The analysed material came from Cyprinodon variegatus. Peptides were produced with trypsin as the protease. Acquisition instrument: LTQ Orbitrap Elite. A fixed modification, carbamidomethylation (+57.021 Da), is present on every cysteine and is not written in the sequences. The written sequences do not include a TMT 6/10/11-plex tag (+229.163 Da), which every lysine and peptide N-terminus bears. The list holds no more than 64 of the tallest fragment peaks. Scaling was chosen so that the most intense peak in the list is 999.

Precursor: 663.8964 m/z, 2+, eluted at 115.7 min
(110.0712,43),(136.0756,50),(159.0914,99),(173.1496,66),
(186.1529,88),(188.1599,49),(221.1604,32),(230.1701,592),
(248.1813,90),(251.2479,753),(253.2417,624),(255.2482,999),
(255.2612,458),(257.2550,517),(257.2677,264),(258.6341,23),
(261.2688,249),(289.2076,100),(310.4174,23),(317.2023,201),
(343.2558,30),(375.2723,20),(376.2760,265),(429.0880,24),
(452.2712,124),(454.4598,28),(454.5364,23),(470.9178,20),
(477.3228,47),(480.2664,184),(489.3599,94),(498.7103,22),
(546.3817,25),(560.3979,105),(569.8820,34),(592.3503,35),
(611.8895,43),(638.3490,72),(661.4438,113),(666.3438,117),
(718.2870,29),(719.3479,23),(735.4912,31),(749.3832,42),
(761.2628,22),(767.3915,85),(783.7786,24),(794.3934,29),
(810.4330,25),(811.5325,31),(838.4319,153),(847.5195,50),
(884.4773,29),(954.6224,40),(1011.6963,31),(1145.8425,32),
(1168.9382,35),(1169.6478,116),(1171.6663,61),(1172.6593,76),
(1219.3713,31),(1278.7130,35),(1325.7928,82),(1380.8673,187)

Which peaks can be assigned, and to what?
[(376.2760, "y1+ +K"), (489.3599, "y2+ +L"), (560.3979, "y3+ +A"), (661.4438, "y4+ +T"), (847.5195, "y5+ +W"), (317.2023, "b1+ +S"), (480.2664, "b2+ +Y"), (666.3438, "b3+ +W"), (767.3915, "b4+ +T"), (838.4319, "b5+ +A"), (749.3832, "b4-H2O+"), (289.2076, "a1+"), (452.2712, "a2+"), (638.3490, "a3+"), (810.4330, "a5+"), (136.0756, "imm. Y"), (159.0914, "imm. W"), (230.1701, "intact tag")]

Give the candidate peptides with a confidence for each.
SYWTALK
Probability correct: 0.99